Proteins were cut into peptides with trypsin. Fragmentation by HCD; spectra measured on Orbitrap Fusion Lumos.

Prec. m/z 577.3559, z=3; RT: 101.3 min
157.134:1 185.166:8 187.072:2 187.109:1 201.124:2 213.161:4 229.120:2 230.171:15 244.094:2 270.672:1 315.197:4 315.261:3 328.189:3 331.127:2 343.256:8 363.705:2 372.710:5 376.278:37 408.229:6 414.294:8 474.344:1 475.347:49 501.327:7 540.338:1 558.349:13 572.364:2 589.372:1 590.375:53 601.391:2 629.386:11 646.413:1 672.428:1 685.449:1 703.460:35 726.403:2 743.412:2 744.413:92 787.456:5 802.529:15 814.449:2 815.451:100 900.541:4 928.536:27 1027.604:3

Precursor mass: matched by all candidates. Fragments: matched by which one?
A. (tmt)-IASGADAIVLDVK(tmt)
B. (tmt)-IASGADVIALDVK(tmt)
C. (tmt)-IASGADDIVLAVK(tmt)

Answer: A ((tmt)-IASGADAIVLDVK(tmt)). Match counts for b and y ions: 14 for A, 11 for B and 8 for C.

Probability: 0.99
Fragment ions: 815.451 b7, 744.413 b6, 590.375 y3, 475.347 y2, 376.278 y1, 703.460 y4, 928.536 b8, 802.529 y5, 230.171 whole tag, 558.349 b4, 629.386 b5, 185.166 internal IV-CO, 414.294 b2, 343.256 b1, 501.327 b3, 787.456 a7, 900.541 a8, 213.161 internal IV, 1027.604 b9, 315.261 a1, 328.189 internal VLD, 244.094 internal GAD, 229.120 internal LD, 187.072 internal AD, 331.127 internal SGAD, 572.364 y3-H2O, 601.391 a5, 201.124 internal LD-CO, 726.403 b6-H2O, 685.449 y4-H2O, 540.338 b4-H2O